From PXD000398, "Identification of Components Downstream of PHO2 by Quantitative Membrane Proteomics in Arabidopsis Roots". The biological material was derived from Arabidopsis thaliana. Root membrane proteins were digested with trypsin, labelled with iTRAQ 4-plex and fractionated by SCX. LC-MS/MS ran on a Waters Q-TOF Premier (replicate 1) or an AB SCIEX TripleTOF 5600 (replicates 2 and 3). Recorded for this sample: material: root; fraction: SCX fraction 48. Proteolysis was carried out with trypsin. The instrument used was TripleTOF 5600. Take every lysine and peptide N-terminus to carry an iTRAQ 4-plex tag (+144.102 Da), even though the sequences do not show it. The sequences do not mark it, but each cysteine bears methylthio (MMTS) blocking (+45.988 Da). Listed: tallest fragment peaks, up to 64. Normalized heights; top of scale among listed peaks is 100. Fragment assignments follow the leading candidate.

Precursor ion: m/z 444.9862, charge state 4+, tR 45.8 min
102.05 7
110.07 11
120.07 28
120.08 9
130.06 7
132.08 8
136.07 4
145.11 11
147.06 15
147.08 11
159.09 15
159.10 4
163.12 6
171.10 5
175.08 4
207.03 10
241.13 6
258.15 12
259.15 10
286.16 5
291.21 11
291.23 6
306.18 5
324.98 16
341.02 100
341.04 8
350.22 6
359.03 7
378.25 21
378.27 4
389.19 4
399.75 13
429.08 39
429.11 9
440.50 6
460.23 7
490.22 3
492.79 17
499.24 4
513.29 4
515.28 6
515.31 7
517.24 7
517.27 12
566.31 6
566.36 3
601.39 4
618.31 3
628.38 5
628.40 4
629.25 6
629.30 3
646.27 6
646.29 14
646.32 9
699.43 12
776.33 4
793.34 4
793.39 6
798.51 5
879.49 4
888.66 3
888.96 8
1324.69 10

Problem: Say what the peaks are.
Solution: 378.25 [y(2)+] | 515.31 [y(3)+] | 258.15 [y(3)++] | 628.40 [y(4)+] | 699.43 [y(5)+] | 350.22 [y(5)++] | 399.75 [y(6)++] | 492.79 [y(7)++] | 259.15 [b(1)+] | 460.23 [b(3)+] | 646.29 [b(5)+] | 499.24 [b(4)-H2O+] | 776.33 [b(6)-NH3+] | 888.96 [precursor++] | 110.07 [imm. H] | 120.08 [imm. F]

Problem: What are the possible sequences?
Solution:
* NSNGEFWVALHSK | 99%